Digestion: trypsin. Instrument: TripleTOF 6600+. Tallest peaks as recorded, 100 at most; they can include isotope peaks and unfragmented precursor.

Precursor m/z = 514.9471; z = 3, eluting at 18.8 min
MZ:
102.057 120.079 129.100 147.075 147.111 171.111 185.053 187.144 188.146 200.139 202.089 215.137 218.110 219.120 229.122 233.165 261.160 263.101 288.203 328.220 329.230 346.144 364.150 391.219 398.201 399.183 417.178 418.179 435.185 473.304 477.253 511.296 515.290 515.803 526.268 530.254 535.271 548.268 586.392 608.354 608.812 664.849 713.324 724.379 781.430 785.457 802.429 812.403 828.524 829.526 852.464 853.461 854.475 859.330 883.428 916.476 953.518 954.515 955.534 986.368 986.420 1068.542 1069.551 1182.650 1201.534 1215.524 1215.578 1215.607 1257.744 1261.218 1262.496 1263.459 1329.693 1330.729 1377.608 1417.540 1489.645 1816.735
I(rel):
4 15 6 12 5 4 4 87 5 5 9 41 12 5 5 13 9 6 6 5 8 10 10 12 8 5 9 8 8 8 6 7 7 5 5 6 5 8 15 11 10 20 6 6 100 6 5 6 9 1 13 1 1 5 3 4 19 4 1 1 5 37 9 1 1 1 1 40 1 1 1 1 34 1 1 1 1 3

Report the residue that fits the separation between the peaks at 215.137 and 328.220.
That is a gap of 113.083, so it matches leucine or isoleucine (L/I) (residue mass 113.084).

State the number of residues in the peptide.
A total of 14 residues.

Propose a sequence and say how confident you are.
#1 TIIFDTAPTGHTLR | 99%

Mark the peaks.
  781.430 y7
  187.144 a2
  215.137 b2
  1215.607 y11
  1068.542 y10
  664.849 y12(2+)
  953.518 y9
  120.079 immonium F
  852.464 y8
  233.165 int IF-28
  391.219 y7(2+)
  364.150 int FDT
  261.160 int IF
  1069.551 y10 M+1
  435.185 int FDTA
  263.101 int FD
  288.203 y2
  477.253 y9(2+)
  188.146 a2 M+1
  328.220 b3
  526.268 y10-17(2+)
  954.515 y9 M+1
  853.461 y8 M+1

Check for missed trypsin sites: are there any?
Zero.

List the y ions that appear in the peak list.
y2, y7, y8, y9, y10, y11 and y12.

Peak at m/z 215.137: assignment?
The peak at m/z 215.137 comes from b2, that is, the first 2 residues (TI), charge 1+.